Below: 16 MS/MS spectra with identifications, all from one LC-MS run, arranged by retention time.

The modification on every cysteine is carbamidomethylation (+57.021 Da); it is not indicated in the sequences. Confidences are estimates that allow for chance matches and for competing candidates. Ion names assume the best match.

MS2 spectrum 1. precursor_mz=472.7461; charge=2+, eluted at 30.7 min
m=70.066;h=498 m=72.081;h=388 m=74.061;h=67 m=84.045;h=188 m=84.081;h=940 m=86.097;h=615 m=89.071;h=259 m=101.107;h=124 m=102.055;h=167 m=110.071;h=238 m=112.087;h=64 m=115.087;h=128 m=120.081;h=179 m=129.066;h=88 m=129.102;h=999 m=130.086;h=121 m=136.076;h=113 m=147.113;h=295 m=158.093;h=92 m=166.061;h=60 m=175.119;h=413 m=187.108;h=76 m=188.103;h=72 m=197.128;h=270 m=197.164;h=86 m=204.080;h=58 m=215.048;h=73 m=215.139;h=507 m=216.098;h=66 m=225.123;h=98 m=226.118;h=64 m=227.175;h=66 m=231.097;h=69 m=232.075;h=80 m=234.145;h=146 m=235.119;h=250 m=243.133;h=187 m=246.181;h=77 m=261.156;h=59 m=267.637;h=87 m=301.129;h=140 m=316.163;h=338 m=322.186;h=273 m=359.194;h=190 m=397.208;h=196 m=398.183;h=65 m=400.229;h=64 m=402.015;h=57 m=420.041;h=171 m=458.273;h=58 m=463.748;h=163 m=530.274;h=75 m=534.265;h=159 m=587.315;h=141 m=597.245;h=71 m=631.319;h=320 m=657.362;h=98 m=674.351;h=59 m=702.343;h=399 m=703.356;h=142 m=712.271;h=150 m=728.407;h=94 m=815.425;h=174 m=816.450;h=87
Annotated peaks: 147.113 is y1; 234.145 is y2; 397.208 is y3; 534.265 is y4; 267.637 is y4^2; 631.319 is y5; 316.163 is y5^2; 243.133 is b2; 129.102 is y1-H2O; 130.086 is y1-NH3; 225.123 is b2-H2O; 530.274 is b5-H2O; 102.055 is a1; 215.139 is a2; 235.119 is PH internal; 301.129 is HY internal; 398.183 is PHY internal; 70.066 is imm. P; 84.045 is imm. E-H2O; 84.081 is imm. K-NH3; 86.097 is imm. L/I; 101.107 is imm. K; 110.071 is imm. H; 136.076 is imm. Y
Top candidate: ELAPHYSK
Est. probability: 0.99
Other candidates: n/a
Another precursor seems to contribute: KIDEVPSR (2+), giving 175.119 is y1; 458.273 is y4; 587.315 is y5; 702.343 is y6; 815.425 is y7

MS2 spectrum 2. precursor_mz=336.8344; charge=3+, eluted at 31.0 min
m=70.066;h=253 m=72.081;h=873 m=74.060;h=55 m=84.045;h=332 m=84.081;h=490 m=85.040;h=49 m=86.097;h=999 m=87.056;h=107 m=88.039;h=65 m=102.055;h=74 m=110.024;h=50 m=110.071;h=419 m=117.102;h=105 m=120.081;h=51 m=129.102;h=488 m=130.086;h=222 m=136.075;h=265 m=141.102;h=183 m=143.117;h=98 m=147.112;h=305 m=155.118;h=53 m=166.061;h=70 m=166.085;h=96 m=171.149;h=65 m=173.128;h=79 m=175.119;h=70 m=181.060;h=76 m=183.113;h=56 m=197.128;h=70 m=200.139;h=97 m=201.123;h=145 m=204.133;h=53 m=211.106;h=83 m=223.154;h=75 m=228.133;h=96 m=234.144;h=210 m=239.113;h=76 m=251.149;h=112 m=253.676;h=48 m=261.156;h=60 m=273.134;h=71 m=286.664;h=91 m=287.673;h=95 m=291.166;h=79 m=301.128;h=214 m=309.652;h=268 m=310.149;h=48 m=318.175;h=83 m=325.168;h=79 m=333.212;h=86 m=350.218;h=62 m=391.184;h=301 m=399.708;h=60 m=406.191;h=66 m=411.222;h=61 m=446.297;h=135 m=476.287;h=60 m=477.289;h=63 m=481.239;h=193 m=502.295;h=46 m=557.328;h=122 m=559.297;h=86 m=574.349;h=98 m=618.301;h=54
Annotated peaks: 147.112 is y1; 74.060 is y1^2; 261.156 is y2; 318.175 is y3; 481.239 is y4; 618.301 is y5; 309.652 is y5^2; 391.184 is y6^2; 228.133 is b2; 129.102 is y1-H2O; 130.086 is y1-NH3; 211.106 is b2-NH3; 87.056 is a1; 200.139 is a2; 84.081 is imm. K-NH3; 86.097 is imm. L/I; 110.071 is imm. H; 136.075 is imm. Y
Top candidate: NIYHYGNK
Est. probability: 0.99
Other candidates: n/a

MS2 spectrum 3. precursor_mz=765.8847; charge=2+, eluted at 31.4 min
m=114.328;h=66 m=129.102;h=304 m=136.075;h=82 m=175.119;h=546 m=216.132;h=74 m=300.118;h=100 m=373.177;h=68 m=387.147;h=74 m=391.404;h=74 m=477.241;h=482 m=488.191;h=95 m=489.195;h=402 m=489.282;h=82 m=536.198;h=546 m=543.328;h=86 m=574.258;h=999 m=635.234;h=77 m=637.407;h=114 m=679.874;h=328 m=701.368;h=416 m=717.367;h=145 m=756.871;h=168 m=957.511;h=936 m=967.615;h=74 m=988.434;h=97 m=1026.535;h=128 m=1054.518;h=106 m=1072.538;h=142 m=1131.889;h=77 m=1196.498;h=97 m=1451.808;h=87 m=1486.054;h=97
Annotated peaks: 175.119 is y1; 543.328 is y5; 957.511 is y10; 1072.538 is y11; 574.258 is b6; 988.434 is b11; 1054.518 is y11-H2O; 756.871 is precursor-H2O^2
Top candidate: GGTSRDGGQTAPASIR
Est. probability: 0.90
Other candidates: n/a

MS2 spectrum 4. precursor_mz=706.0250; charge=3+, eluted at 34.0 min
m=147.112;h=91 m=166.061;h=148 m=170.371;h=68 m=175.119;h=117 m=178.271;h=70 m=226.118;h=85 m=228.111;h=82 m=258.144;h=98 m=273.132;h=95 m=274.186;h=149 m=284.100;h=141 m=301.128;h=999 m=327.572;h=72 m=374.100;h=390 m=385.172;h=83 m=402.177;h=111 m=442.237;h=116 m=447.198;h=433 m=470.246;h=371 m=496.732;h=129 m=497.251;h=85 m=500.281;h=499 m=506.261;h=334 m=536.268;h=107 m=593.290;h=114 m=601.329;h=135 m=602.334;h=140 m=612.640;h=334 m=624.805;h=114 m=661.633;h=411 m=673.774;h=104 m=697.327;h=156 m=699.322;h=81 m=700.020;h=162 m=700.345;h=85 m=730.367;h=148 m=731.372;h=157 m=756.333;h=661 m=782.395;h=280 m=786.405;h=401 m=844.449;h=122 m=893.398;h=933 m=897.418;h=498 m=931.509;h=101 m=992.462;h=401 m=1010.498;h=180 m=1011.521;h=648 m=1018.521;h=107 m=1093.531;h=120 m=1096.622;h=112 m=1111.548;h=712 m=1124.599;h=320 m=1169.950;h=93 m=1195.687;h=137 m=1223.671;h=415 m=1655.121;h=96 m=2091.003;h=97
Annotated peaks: 175.119 is y1; 470.246 is y4; 699.322 is y6; 756.333 is y7; 893.398 is y8; 447.198 is y8^2; 992.462 is y9; 496.732 is y9^2; 786.405 is b8; 442.237 is b9^2; 1011.521 is b10; 506.261 is b10^2; 1124.599 is b11; 1223.671 is b12; 497.251 is b10-H2O^2; 700.020 is precursor-H2O^3; 700.345 is precursor-NH3^3; 226.118 is PQ internal
Top candidate: VTSRPSSAPQIVHGNDHASR
Est. probability: 0.90
Other candidates: n/a

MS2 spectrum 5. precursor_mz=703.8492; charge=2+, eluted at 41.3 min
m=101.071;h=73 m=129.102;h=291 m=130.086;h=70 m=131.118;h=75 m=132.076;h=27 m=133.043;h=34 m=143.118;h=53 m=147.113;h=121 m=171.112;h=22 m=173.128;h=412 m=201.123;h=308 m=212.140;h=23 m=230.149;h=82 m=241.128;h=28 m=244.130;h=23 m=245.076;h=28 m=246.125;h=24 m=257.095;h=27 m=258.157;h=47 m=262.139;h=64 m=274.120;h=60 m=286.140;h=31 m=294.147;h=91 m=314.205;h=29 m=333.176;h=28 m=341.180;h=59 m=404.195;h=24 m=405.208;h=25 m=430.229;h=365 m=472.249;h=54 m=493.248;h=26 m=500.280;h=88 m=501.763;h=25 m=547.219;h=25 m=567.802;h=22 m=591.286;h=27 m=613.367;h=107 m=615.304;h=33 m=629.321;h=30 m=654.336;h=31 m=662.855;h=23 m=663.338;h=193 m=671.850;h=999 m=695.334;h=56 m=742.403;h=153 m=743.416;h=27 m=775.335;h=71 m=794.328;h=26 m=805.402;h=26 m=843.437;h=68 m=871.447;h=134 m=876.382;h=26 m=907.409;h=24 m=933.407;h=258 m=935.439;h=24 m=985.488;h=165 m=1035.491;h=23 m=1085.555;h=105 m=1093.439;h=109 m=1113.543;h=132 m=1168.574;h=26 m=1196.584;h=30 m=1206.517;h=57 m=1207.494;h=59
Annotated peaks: 147.113 is y1; 294.147 is y2; 794.328 is y6; 907.409 is y7; 258.157 is b2; 500.280 is b4; 613.367 is b5; 742.403 is b6; 871.447 is b7; 985.488 is b8; 493.248 is b8^2; 1113.543 is b9; 129.102 is y1-H2O; 130.086 is y1-NH3; 230.149 is y2-CH4SO; 404.195 is y3-H2O; 472.249 is y4-CH4SO; 241.128 is b2-NH3; 1196.584 is b10-CH4SO; 1085.555 is a9; 671.850 is precursor-CH4SO^2; 695.334 is precursor-NH3^2; 101.071 is imm. Q
Top candidate: TRLELEENQM[Oxidation]K
Est. probability: 0.99
Other candidates: n/a

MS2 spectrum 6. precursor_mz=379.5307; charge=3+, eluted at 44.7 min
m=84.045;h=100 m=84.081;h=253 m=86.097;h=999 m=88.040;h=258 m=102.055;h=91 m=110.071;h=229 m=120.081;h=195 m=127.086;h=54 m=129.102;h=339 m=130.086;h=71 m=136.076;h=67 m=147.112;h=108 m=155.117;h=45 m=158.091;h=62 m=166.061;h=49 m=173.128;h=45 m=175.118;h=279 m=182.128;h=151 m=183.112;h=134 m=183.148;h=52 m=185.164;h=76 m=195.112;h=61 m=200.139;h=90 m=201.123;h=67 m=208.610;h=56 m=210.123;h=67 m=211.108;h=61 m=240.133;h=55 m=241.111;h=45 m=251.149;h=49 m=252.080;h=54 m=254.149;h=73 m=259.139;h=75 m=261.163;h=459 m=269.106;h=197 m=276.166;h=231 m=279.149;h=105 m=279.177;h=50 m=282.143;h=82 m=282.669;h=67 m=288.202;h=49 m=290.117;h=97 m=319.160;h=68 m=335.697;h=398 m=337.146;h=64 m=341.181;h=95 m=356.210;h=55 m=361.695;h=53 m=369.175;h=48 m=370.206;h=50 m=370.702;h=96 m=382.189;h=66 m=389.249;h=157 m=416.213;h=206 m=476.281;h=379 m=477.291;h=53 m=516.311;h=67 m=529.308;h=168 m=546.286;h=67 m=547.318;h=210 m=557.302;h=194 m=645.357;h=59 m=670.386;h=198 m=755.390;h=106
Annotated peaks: 147.112 is y1; 319.160 is y3; 416.213 is y4; 208.610 is y4^2; 755.390 is y7; 382.189 is b3; 129.102 is y1-H2O; 130.086 is y1-NH3; 84.045 is imm. E-H2O; 84.081 is imm. K-NH3; 86.097 is imm. L/I; 88.040 is imm. D; 102.055 is imm. E; 110.071 is imm. H
Top candidate: LMHPIEPGDK
Est. probability: 0.90
Other candidates: n/a

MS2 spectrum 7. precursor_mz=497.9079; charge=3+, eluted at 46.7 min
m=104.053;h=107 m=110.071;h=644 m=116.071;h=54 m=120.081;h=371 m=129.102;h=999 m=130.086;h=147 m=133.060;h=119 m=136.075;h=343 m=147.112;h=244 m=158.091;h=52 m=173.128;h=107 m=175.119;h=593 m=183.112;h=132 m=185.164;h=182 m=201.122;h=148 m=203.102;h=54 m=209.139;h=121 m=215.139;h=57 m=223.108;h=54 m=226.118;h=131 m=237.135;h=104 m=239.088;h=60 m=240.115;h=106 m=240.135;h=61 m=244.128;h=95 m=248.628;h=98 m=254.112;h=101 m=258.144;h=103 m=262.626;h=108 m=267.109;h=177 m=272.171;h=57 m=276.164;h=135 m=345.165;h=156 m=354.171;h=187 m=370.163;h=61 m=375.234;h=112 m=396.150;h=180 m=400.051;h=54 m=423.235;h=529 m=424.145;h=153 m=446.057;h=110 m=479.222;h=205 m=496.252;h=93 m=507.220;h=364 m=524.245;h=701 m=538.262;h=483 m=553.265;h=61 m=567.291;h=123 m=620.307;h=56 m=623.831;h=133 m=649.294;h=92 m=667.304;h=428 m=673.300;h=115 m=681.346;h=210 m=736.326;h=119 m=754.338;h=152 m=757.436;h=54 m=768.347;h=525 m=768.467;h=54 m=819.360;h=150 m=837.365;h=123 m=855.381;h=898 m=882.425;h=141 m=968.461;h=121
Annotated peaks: 175.119 is y1; 276.164 is y2; 423.235 is y3; 538.262 is y4; 667.304 is y5; 768.347 is y6; 855.381 is y7; 968.461 is y8; 553.265 is y9^2; 258.144 is b2; 524.245 is b4; 262.626 is b4^2; 158.091 is y1-NH3; 649.294 is y5-H2O; 837.365 is y7-H2O; 673.300 is y11-H2O^2; 240.135 is b2-H2O; 370.163 is b3-NH3; 507.220 is b4-NH3; 254.112 is b4-NH3^2; 620.307 is b5-NH3; 354.171 is b6-NH3^2; 496.252 is a4; 173.128 is LS-CO internal; 183.112 is LS-H2O internal; 201.122 is LS internal; 267.109 is EH internal; 396.150 is EEH internal; 110.071 is imm. H; 120.081 is imm. F
Top candidate: KEEHLSTEDFTR
Est. probability: 0.99
Other candidates: n/a

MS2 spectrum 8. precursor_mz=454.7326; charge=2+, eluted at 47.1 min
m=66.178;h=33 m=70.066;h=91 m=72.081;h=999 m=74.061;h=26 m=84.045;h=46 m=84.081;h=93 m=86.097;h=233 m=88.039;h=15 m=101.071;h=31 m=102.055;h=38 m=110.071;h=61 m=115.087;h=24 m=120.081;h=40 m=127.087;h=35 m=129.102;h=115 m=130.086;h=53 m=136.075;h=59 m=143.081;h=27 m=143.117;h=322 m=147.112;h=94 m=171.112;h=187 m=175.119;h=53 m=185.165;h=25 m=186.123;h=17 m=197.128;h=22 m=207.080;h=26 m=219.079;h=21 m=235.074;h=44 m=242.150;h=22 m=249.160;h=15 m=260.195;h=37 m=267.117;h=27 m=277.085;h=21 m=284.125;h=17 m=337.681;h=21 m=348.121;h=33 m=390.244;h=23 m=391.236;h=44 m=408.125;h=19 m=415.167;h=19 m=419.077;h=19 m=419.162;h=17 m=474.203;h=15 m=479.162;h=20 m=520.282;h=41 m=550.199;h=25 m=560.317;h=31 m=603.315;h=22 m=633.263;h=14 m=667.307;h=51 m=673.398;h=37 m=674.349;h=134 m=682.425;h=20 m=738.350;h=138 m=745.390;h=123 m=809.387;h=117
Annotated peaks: 147.112 is y1; 260.195 is y2; 391.236 is y3; 520.282 is y4; 667.307 is y5; 738.350 is y6; 809.387 is y7; 171.112 is b2; 242.150 is b3; 129.102 is y1-H2O; 130.086 is y1-NH3; 603.315 is y5-CH4SO; 674.349 is y6-CH4SO; 745.390 is y7-CH4SO; 143.117 is a2; 115.087 is AA-CO internal; 143.081 is AA internal; 219.079 is AM[Oxidation] internal; 277.085 is M[Oxidation]E internal; 348.121 is AM[Oxidation]E internal; 408.125 is M[Oxidation]EM internal; 479.162 is AM[Oxidation]EM internal; 72.081 is imm. V; 84.045 is imm. E-H2O; 84.081 is imm. K-NH3; 86.097 is imm. L/I; 102.055 is imm. E
Top candidate: VAAM[Oxidation]EMLK
Est. probability: 0.99
Other candidates: n/a

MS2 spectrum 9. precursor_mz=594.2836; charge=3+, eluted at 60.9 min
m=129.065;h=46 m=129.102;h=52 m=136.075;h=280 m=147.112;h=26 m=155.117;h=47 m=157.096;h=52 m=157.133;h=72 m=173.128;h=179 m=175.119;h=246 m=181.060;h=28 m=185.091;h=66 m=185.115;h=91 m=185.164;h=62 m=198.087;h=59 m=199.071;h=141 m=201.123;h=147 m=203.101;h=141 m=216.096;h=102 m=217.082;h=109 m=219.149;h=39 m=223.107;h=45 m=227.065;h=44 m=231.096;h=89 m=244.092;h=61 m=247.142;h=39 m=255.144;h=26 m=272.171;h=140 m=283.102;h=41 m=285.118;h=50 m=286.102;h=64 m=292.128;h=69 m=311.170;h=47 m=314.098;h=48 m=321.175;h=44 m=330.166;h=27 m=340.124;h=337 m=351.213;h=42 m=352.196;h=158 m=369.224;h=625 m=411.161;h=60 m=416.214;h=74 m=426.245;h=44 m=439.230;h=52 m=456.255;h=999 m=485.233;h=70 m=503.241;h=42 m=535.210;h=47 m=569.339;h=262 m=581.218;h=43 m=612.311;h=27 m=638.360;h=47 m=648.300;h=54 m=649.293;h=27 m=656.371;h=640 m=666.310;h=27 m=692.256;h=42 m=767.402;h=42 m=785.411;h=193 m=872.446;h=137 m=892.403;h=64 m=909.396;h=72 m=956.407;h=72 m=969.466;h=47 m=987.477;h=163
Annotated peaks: 175.119 is y1; 272.171 is y2; 369.224 is y3; 185.115 is y3^2; 456.255 is y4; 569.339 is y5; 656.371 is y6; 785.411 is y7; 872.446 is y8; 987.477 is y9; 201.123 is b2; 416.214 is b4; 503.241 is b5; 666.310 is b6; 909.396 is b8; 255.144 is y2-NH3; 351.213 is y3-H2O; 352.196 is y3-NH3; 439.230 is y4-NH3; 638.360 is y6-H2O; 767.402 is y7-H2O; 969.466 is y9-H2O; 311.170 is b3-H2O; 485.233 is b5-H2O; 648.300 is b6-H2O; 173.128 is a2; 157.096 is SP-CO internal; 185.091 is SP internal; 198.087 is SQ-H2O internal; 199.071 is SE-H2O internal; 216.096 is SQ internal; 217.082 is SE internal; 244.092 is QD internal; 292.128 is YQ internal; 330.166 is ESL internal; 136.075 is imm. Y
Top candidate: LSQSSYQDSESLSPPR
Est. probability: 0.99
Other candidates: n/a

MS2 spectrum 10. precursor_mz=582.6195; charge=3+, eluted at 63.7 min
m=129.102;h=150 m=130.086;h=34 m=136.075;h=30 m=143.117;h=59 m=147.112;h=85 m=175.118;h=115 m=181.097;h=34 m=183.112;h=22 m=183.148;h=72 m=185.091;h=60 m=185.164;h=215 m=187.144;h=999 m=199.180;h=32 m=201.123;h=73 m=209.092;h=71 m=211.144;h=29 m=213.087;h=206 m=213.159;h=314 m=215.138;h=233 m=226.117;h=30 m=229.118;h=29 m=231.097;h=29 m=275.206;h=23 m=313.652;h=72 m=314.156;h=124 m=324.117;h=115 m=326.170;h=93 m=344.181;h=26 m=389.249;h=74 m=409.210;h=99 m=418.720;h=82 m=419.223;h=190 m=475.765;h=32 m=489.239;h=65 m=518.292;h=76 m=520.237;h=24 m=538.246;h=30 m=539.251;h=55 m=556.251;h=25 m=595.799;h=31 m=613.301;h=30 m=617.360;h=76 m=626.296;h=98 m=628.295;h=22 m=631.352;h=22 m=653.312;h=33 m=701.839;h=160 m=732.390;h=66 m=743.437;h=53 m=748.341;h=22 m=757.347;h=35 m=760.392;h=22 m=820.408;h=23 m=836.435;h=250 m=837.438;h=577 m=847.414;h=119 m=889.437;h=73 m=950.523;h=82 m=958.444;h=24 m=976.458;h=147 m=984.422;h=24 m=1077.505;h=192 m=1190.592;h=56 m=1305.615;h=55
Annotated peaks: 147.112 is y1; 275.206 is y2; 389.249 is y3; 518.292 is y4; 617.360 is y5; 732.390 is y6; 847.414 is y7; 976.458 is y8; 1077.505 is y9; 539.251 is y9^2; 1190.592 is y10; 595.799 is y10^2; 1305.615 is y11; 653.312 is y11^2; 701.839 is y12^2; 215.138 is b2; 344.181 is b3; 129.102 is y1-H2O; 130.086 is y1-NH3; 958.444 is y8-H2O; 757.347 is y13-H2O^2; 326.170 is b3-H2O; 538.246 is b5-H2O; 187.144 is a2; 185.091 is PD-CO internal; 201.123 is DL-CO internal; 213.087 is PD internal; 229.118 is DL internal; 231.097 is TE internal
Top candidate: TLEPDLTEDDVENKK
Est. probability: 0.99
Other candidates: n/a

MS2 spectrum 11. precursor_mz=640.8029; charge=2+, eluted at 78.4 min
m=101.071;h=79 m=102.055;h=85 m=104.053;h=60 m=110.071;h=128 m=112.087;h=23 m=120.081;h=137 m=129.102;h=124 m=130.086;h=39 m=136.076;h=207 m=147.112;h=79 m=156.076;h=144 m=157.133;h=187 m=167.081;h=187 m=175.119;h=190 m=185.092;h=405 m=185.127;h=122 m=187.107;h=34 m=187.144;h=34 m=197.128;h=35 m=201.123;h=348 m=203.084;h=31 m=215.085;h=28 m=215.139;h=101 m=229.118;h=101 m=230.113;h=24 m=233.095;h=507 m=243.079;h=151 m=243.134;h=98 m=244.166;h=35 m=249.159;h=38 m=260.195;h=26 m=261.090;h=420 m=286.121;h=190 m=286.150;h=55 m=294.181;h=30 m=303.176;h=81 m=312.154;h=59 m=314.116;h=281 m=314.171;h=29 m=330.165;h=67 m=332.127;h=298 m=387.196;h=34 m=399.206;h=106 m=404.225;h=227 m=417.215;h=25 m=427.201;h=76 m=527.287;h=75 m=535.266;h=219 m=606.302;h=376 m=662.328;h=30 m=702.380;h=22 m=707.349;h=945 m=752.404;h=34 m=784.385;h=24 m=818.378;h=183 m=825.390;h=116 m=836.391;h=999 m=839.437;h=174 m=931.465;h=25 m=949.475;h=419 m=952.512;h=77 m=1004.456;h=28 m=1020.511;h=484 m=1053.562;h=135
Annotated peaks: 175.119 is y1; 303.176 is y2; 404.225 is y3; 535.266 is y4; 606.302 is y5; 707.349 is y6; 836.391 is y7; 949.475 is y8; 1020.511 is y9; 261.090 is b2; 332.127 is b3; 286.150 is y2-NH3; 387.196 is y3-NH3; 818.378 is y7-H2O; 931.465 is y8-H2O; 243.079 is b2-H2O; 314.116 is b3-H2O; 427.201 is b4-H2O; 102.055 is a1; 233.095 is a2; 157.133 is AL-CO internal; 185.127 is AL internal; 203.084 is MA internal; 215.139 is LE-CO internal; 230.113 is TQ internal; 243.134 is LE internal; 314.171 is ALE internal; 101.071 is imm. Q; 104.053 is imm. M; 112.087 is imm. R-NH3
Top candidate: EMALETAMTQR
Est. probability: 0.99
Other candidates: n/a

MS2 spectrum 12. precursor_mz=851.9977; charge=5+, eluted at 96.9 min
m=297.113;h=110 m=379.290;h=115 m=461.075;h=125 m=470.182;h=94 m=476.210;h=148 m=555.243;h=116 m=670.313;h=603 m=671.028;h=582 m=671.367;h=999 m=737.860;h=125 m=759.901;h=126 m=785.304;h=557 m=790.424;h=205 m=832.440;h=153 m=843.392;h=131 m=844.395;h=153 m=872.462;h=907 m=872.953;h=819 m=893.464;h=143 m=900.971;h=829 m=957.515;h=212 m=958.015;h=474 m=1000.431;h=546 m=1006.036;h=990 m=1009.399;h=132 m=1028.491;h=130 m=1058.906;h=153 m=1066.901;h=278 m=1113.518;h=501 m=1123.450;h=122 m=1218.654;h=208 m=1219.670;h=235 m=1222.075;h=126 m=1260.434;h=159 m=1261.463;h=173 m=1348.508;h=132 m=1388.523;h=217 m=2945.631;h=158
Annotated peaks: 790.424 is y6; 1218.654 is y10; 759.901 is y13^2; 872.462 is y15^2; 900.971 is y16^2; 957.515 is y17^2; 1006.036 is y18^2; 671.028 is y18^3; 1348.508 is b13; 1009.399 is b19^2; 1066.901 is b20^2; 1123.450 is b21^2; 470.182 is b5-H2O; 671.367 is y18^3+i; 958.015 is y17^2+i
Top candidate: GATEEEQQDSGSEPRGDEDDIPLGPQSNVSLLDQHQHLK
Est. probability: 0.90
Other candidates: n/a

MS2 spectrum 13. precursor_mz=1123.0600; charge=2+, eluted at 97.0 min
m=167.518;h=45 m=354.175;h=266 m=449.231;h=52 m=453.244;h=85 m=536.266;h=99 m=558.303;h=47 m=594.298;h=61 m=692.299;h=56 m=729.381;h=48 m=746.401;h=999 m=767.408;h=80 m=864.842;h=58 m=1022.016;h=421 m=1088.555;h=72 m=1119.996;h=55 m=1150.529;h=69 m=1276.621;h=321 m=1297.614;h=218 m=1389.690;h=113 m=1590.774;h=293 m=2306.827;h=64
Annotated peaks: 449.231 is y4; 536.266 is y5; 746.401 is y7; 1088.555 is y10; 1276.621 is y12; 1389.690 is y13; 1590.774 is y15; 1022.016 is y20^2; 729.381 is y7-NH3; 354.175 is PGAQ internal; 453.244 is PGAQV internal
Top candidate: TTPGAQVSNLGMENVPLSSTNK
Est. probability: 0.90
Other candidates: n/a

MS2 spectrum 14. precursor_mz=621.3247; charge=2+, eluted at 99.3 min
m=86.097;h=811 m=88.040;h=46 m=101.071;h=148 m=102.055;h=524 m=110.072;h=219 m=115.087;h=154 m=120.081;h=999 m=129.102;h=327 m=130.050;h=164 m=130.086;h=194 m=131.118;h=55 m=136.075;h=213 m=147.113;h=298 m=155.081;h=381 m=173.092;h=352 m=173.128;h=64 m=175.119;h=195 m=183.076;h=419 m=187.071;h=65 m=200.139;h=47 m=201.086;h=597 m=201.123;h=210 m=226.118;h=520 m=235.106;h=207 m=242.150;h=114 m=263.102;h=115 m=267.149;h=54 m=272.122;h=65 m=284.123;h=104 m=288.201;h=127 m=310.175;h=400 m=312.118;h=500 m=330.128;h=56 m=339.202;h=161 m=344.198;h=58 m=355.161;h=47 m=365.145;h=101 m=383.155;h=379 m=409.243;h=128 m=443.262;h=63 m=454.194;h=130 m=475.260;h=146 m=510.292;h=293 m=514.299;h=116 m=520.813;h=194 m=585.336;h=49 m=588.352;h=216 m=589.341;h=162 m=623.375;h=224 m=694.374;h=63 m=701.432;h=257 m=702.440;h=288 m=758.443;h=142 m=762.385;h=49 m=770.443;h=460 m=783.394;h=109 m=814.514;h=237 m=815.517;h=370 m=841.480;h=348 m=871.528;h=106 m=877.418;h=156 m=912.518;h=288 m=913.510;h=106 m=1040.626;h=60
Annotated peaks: 147.113 is y1; 310.175 is y2; 409.243 is y3; 510.292 is y4; 623.375 is y5; 770.443 is y6; 841.480 is y7; 912.518 is y8; 201.086 is b2; 330.128 is b3; 129.102 is y1-H2O; 130.086 is y1-NH3; 183.076 is b2-H2O; 312.118 is b3-H2O; 383.155 is b4-H2O; 454.194 is b5-H2O; 102.055 is a1; 173.092 is a2; 173.128 is TV-CO internal; 201.123 is TV internal; 272.122 is AEA internal; 86.097 is imm. L/I; 120.081 is imm. F; 136.075 is imm. Y
Top candidate: EAEAAFLTVYK
Est. probability: 0.99
Other candidates: n/a

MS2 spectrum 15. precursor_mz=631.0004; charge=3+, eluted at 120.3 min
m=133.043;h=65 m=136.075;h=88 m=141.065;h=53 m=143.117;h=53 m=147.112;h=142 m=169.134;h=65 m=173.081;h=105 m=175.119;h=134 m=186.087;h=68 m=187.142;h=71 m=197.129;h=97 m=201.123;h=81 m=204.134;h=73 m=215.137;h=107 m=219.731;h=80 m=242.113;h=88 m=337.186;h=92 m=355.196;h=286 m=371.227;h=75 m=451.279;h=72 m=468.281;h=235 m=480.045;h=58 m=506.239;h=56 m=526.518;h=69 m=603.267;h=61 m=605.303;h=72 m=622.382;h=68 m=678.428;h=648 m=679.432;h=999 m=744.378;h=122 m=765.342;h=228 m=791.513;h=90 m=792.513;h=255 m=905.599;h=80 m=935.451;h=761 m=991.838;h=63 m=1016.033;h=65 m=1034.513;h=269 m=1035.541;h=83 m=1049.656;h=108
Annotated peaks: 147.112 is y1; 605.303 is y5; 765.342 is y6; 935.451 is y8; 1034.513 is y9; 215.137 is b2; 744.378 is b8; 371.227 is y3-H2O; 197.129 is b2-H2O; 355.196 is b4-H2O; 187.142 is a2; 133.043 is imm. C(cam)
Top candidate: LTASSVGQIVGLCSEEIK
Est. probability: 0.90
Other candidates: n/a

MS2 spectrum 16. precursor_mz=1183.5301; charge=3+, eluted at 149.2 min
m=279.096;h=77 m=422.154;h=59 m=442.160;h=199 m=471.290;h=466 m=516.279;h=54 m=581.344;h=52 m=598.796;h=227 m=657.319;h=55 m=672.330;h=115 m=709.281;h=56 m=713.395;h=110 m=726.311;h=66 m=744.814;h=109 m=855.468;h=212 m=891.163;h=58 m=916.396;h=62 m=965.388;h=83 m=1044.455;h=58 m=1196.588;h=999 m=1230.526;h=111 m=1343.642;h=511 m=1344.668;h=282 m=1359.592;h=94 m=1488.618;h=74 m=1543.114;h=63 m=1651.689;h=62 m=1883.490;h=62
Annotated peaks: 471.290 is y4; 713.395 is y6; 855.468 is y8; 1196.588 is y11; 598.796 is y11^2; 1343.642 is y12; 672.330 is y12^2; 657.319 is b6; 916.396 is b9; 1044.455 is b11; 1230.526 is b12; 1488.618 is b14; 744.814 is b14^2; 1651.689 is b15; 965.388 is b17^2; 279.096 is YD internal; 422.154 is EEY internal; 442.160 is YYD internal
Top candidate: KVQADDGSDAGWEEYYDYIFPEDAANQPNLK
Est. probability: 0.90
Other candidates: n/a

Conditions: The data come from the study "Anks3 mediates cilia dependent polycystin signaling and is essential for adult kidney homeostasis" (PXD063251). This one is from Mus musculus. The protease used was trypsin. The data come from Q Exactive Plus.